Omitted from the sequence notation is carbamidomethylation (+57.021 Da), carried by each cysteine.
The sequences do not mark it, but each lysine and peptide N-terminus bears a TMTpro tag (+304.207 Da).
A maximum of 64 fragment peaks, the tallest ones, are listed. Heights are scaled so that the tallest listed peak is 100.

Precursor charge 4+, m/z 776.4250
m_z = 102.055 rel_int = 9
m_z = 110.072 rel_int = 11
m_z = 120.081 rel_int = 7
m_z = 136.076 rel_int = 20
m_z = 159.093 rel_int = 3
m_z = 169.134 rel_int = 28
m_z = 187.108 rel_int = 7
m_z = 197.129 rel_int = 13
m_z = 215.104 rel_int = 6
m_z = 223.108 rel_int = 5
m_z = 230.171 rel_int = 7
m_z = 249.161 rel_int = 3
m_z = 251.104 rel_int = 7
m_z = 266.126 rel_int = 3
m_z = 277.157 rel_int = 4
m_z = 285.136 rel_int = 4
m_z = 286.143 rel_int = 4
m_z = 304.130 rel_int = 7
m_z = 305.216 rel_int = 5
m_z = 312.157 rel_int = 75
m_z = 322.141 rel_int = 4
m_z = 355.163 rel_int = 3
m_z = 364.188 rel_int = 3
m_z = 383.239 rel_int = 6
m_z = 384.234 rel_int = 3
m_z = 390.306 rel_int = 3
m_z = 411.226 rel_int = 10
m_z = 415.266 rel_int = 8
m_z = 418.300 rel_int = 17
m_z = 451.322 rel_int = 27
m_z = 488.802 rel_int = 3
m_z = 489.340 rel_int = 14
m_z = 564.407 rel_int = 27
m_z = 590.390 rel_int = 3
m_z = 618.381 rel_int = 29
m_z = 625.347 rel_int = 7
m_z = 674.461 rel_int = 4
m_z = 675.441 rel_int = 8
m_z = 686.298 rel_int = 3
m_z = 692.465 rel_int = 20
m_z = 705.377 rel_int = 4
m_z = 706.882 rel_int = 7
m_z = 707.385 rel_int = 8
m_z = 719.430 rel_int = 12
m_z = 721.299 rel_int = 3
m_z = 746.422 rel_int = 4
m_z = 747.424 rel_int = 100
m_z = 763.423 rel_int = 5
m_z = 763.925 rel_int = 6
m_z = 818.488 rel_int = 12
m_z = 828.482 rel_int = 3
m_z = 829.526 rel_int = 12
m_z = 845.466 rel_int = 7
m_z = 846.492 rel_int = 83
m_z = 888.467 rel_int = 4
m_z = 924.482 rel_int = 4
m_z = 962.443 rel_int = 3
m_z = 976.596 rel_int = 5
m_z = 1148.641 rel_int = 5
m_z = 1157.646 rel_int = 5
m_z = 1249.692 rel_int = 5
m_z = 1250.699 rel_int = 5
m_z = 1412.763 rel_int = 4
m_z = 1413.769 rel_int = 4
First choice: LAEEVPVDVASYLYTGDFHQLK
Confidence: 0.99
Next best: none
Modifications: only the fixed ones | Molecular formula: C131[13C]14H222N28[15N]4O42 | Monoisotopic mass: 3101.6570 Da | Precursor error: +4.5 ppm | Intensity explained: 91% | Cleavages seen: 16 of 21 | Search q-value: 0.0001 | Protein's organism: Mus musculus | Order not fixed by the main ion series: P6-D8, V9-A10, S11-Y12, G16-D17
Annotation:
- Imm-E, 102.055
- Imm-H, 110.072
- Imm-F, 120.081
- Imm-Y, 136.076
- int. VP-CO, 169.134
- int. VD-CO, 187.108
- int. VP, 197.129
- int. VD, 215.104
- int. SY-CO, 223.108
- int. YL-CO, 249.161
- int. SY, 251.104
- int. HQ, 266.126
- int. YL, 277.157
- int. FH, 285.136
- int. DVA, 286.143
- int. ASY-H2O, 304.130
- cleaved tag, 305.216
- int. PVD, 312.157
- int. ASY, 322.141
- int. SYL, 364.188
- a1, 390.306
- int. VPVD, 411.226
- y4(2+), 415.266
- b1, 418.300
- y1, 451.322
- y5(2+), 488.802
- b2, 489.340
- y2, 564.407
- a3, 590.390
- b3, 618.381
- y8(2+), 625.347
- y3-NH3, 675.441
- y3, 692.465
- y9(2+), 706.882
- y9(2+) isotope, 707.385
- a4, 719.430
- b4, 747.424
- y10(2+), 763.423
- y10(2+) isotope, 763.925
- b5-H2O, 828.482
- y4, 829.526
- b5, 846.492
- y12(2+), 888.467
- y5, 976.596
- y7, 1148.641
- b8, 1157.646
- y8, 1249.692
- y8 isotope, 1250.699
- y9, 1412.763
- y9 isotope, 1413.769

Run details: The biological material was derived from Mus musculus. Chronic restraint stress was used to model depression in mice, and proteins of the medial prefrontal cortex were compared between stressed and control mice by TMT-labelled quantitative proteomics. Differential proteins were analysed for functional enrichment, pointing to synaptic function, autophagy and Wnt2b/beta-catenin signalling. Recorded for this sample: material: medial prefrontal cortex. For digestion, trypsin was used. Instrument | Orbitrap Fusion Lumos.